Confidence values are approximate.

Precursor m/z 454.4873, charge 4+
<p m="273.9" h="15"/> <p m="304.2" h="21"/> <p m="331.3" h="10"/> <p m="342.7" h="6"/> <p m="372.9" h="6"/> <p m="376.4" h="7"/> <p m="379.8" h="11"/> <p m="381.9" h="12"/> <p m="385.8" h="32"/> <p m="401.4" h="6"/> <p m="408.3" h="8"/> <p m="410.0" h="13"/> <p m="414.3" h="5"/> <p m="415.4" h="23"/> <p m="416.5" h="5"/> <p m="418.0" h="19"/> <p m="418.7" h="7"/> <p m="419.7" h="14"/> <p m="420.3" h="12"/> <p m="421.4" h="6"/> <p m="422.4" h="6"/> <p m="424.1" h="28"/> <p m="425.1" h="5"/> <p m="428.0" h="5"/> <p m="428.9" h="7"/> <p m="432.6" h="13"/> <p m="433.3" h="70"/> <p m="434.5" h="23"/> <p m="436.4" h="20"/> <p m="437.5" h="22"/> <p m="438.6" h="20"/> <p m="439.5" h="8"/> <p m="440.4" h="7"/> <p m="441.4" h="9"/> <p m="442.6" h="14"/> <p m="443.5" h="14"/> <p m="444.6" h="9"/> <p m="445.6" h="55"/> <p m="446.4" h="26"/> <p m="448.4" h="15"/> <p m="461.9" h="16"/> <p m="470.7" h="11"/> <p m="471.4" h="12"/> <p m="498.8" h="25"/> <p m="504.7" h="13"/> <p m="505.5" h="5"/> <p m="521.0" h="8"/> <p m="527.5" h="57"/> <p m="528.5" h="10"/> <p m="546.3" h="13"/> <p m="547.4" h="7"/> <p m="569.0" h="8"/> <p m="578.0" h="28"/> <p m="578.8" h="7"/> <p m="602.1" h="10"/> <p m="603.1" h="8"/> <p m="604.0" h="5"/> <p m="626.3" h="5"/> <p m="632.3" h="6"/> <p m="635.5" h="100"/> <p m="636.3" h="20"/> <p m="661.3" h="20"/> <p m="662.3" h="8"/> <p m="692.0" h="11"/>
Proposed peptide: NK(tmt)HEAMITDLEER (prob. 99%)
Modifications: a TMT 6/10/11-plex tag on K2
Formula: C73[13C]4H128N21[15N]O26S
Calculated mass: 1813.9195 Da
Precursor error: +0.3 ppm
Explained intensity: 39%
Bonds covered: 6 of 12
Protein: Myosin-9 (MYH9, P35579)
Order not shown by the fragments: N1-M6, E12-R13
Annotated peaks: y(2) (304.2); y(6)^2+ (381.9); b(8)^3+ (385.8); y(3) (433.3); y(3) 13C (434.5); b(6)^2+ (470.7); b(7)^2+ (527.5); y(4) (546.3); b(8)^2+ (578.0); b(9)^2+ (635.5); y(5) (661.3); y(5) 13C (662.3); b(10)^2+ (692.0)

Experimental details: Material from Homo sapiens was analysed. Sample details: material: GFP-trap pulldown from cultured cells; treatment: GFP-trap pull-down; method: TMT 10plex, high-pH fractionated, SPS-MS3, Proteome Discoverer result file. Digestion was done with trypsin. Fragmentation = CID. Fragment tolerance: 0.5 m/z.